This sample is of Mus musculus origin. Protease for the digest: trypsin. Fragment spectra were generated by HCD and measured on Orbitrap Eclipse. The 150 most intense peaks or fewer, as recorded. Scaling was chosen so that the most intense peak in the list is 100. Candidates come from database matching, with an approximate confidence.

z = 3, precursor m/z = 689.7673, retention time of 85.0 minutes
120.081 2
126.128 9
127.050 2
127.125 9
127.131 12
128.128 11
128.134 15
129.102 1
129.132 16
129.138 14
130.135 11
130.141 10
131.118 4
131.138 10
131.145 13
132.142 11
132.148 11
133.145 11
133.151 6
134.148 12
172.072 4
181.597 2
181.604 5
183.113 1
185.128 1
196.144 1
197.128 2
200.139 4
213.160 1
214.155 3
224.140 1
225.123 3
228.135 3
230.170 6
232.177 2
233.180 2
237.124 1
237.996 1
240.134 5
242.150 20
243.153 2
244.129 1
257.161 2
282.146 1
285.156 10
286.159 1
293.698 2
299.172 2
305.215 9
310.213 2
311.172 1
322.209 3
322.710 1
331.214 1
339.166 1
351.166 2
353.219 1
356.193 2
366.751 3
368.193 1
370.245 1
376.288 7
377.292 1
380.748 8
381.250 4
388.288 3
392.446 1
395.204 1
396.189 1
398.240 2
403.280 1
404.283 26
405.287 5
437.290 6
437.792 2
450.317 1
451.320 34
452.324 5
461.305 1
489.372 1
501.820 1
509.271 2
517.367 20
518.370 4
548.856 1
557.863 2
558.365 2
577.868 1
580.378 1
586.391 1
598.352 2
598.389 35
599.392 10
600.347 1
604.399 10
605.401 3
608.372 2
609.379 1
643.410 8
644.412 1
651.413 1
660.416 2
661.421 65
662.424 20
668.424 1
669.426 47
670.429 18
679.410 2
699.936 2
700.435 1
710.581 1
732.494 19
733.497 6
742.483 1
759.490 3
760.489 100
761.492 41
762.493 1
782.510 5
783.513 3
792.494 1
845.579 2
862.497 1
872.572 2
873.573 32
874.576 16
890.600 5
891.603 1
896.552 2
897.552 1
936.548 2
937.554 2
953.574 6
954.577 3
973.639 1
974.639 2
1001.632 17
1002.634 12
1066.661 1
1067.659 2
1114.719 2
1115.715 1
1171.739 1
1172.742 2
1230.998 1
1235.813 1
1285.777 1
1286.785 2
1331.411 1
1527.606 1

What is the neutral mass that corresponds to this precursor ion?
2066.280 Da, calculated as (m/z − 1.00728) × 3.

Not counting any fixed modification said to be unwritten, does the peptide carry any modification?
Yes. Modification entry: a TMTpro tag on the N-terminus and a TMTpro tag on K14.

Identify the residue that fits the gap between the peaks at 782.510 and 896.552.
The difference is 114.042, which corresponds to asparagine (N), residue mass 114.043.

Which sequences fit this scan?
[TMTpro]-VISGVLQLGNIAFK[TMTpro] (99%)

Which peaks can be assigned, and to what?
451.320 = y(1), 598.389 = y(2), 669.426 = y(3), 782.510 = y(4), 896.552 = y(5), 953.574 = y(6), 1066.661 = y(7), 404.283 = b(1), 517.367 = b(2), 604.399 = b(3), 661.421 = b(4), 760.489 = b(5), 873.573 = b(6), 1001.632 = b(7), 1114.719 = b(8), 1171.739 = b(9), 1285.777 = b(10), 580.378 = y(2)-H2O, 651.413 = y(3)-H2O, 936.548 = y(6)-NH3, 586.391 = b(3)-H2O, 643.410 = b(4)-H2O, 742.483 = b(5)-H2O, 376.288 = a(1), 489.372 = a(2), 732.494 = a(5), 845.579 = a(6), 973.639 = a(7), 172.072 = internal-GN, 185.128 = internal-IA, 200.139 = internal-NI-CO, 213.160 = internal-VL, 214.155 = internal-LQ-CO, 228.135 = internal-NI, 242.150 = internal-LQ, 244.129 = internal-SGV, 285.156 = internal-LGN, 299.172 = internal-QLG, 356.193 = internal-GNIA, 398.240 = internal-GVLQ, 120.081 = Imm-F, 305.215 = cleaved tag, 126.128 = reporter, 127.125 = reporter, 127.131 = reporter, 128.128 = reporter, 128.134 = reporter, 129.132 = reporter, 129.138 = reporter, 130.135 = reporter, 130.141 = reporter, 131.138 = reporter, 131.145 = reporter, 132.142 = reporter, 132.148 = reporter, 133.145 = reporter, 133.151 = reporter, 134.148 = reporter, 243.153 = internal-LQ isotope, 286.159 = internal-LGN isotope, 377.292 = a(1) isotope, 405.287 = b(1) isotope, 452.324 = y(1) isotope, 518.370 = b(2) isotope, 599.392 = y(2) isotope, 605.401 = b(3) isotope, 644.412 = b(4)-H2O isotope, 662.424 = b(4) isotope, 670.429 = y(3) isotope, 733.497 = a(5) isotope, 761.492 = b(5) isotope, 762.493 = b(5) 2nd isotope, 783.513 = y(4) isotope, 874.576 = b(6) isotope, 897.552 = y(5) isotope, 937.554 = y(6)-NH3 isotope, 954.577 = y(6) isotope, 974.639 = a(7) isotope, 1002.634 = b(7) isotope, 1115.715 = b(8) isotope, 1286.785 = b(10) isotope

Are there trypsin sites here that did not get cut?
No missed sites.